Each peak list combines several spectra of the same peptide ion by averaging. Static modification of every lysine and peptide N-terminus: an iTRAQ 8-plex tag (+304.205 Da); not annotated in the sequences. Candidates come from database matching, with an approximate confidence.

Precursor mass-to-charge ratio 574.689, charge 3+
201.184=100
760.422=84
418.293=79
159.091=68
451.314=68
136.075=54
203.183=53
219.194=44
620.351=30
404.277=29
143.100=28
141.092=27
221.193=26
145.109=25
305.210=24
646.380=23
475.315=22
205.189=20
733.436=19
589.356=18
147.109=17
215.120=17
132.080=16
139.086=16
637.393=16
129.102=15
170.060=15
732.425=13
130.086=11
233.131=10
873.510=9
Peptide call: LGNGNILVWK [99%]
PTMs: only the fixed ones
Elemental formula: C66[13C]14H132N20[15N]2O19
Calculated monoisotopic mass: 1721.0449 Da
Matched intensity: 42%
Backbone bonds with an ion: 8 of 9
Organism: Arabidopsis thaliana
Peak assignments: 159.091 = imm. W, 305.210 = whole tag, 418.293 = b1, 451.314 = y1, 475.315 = b2, 589.356 = b3, 637.393 = y2, 646.380 = b4, 732.425 = a5, 760.422 = b5, 873.510 = b6

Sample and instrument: The sample was prepared from Arabidopsis thaliana. Fragmented by HCD.